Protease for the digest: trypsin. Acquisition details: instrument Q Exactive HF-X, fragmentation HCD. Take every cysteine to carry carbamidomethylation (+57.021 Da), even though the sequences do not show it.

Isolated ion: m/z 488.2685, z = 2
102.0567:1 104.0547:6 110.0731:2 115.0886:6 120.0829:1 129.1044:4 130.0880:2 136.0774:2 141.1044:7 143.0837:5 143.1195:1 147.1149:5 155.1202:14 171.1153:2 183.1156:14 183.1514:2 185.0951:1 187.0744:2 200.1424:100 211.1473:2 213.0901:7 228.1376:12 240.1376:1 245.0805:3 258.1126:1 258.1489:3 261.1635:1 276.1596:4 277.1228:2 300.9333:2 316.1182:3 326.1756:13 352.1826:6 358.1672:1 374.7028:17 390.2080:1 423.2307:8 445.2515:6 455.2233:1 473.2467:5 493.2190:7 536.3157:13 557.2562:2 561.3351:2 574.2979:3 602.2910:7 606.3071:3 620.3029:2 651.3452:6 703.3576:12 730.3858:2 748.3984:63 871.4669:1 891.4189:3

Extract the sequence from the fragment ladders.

The 2+ precursor ion, m/z 488.2685, has neutral mass 974.522 Da.

y ladder, read from the C-terminal end, beginning with water plus a proton (19.018):
y1 147.1149: +128.0971 = K
y2 276.1596: +129.0447 = E
y3 423.2307: +147.0711 = F
y4 536.3157: +113.0850 = L/I
y5 651.3452: +115.0295 = D
y6 748.3984: +97.0532 = P
From the last y ion up to MH+: 227.13 = a gap consistent with A + R, or L/I + N, or Q + V

That gives <gap 227.13>PDLFEK; these steps do not settle the rest. L stands for leucine or isoleucine, which have the same mass.

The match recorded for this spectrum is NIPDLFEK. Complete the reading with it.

227.13 Da is NI, whose residues add up to 227.127.
Whole peptide: calculated 974.507 Da, measured 974.522.

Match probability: 99%
Peaks accounted for: 102.0567 -> Imm-E | 120.0829 -> Imm-F | 129.1044 -> y1-18 | 130.0880 -> y1-17 | 147.1149 -> y1 | 183.1514 -> IP-28 internal | 185.0951 -> PD-28 internal | 200.1424 -> a2 | 211.1473 -> IP internal | 213.0901 -> PD internal | 228.1376 -> b2 | 258.1489 -> y2-18 | 261.1635 -> LF internal | 276.1596 -> y2 | 277.1228 -> FE internal | 326.1756 -> y5^2 | 374.7028 -> y6^2 | 390.2080 -> LFE internal | 423.2307 -> y3 | 473.2467 -> PDLF internal | 536.3157 -> y4 | 602.2910 -> PDLFE internal | 651.3452 -> y5 | 730.3858 -> y6-18 | 748.3984 -> y6